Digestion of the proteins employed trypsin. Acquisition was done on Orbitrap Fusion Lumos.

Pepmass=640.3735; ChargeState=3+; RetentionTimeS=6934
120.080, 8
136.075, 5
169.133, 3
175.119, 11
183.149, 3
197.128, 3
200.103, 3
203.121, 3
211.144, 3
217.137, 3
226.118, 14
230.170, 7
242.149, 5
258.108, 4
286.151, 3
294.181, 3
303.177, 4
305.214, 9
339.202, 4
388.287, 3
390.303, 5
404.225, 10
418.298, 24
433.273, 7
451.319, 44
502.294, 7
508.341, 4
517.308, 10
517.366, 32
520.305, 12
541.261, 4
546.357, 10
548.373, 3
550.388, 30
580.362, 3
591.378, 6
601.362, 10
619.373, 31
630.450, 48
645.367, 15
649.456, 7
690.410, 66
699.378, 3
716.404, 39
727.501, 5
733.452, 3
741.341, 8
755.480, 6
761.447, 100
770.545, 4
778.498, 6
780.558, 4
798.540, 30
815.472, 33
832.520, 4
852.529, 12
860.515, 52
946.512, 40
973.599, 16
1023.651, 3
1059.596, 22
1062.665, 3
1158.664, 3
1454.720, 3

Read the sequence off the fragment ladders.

The neutral mass is 1918.099 Da for the 3+ precursor at m/z 640.3735.

The y-ion series, read from the C-terminus, with a start of 19.018 (water plus a proton):
y1 175.119: +156.101 = R
y2 303.177: +128.058 = Q
y3 404.225: +101.048 = T
y4 517.308: +113.083 = L/I
y5 645.367: +128.059 = Q
y6 716.404: +71.037 = A
y7 815.472: +99.068 = V
y8 946.512: +131.040 = M
y9 1059.596: +113.084 = L/I
y10 1158.664: +99.068 = V
The last y ion falls 760.44 short of MH+, which corresponds to a gap, left open

Here is the b series, read from the N-terminus and starting from a proton (1.007):
b1 433.273: +432.266 = Q with the terminal +304.21
b2 520.305: +87.032 = S
b3 619.373: +99.068 = V
b4 690.410: +71.037 = A
b5 761.447: +71.037 = A
b6 860.515: +99.068 = V
b7 973.599: +113.084 = L/I

The peptide comes out as (tmtpro)-QSVAAVLMVAQLTQR, calculated mass 1918.099 Da. The mass differences alone cannot distinguish L from I.

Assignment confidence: secure, 99%
Peak assignments: 761.447 -> b5; 690.410 -> b4; 860.515 -> b6; 946.512 -> y8; 716.404 -> y6; 815.472 -> y7; 619.373 -> b3; 1059.596 -> y9; 973.599 -> b7; 645.367 -> y5; 520.305 -> b2; 175.119 -> y1; 601.362 -> b3-H2O; 404.225 -> y3; 517.308 -> y4; 305.214 -> intact tag; 433.273 -> b1; 502.294 -> b2-H2O; 591.378 -> a3; 242.149 -> internal QL; 303.177 -> y2; 832.520 -> a6; 1158.664 -> y10; 733.452 -> a5; 286.151 -> y2-NH3; 699.378 -> y6-NH3; 200.103 -> internal AQ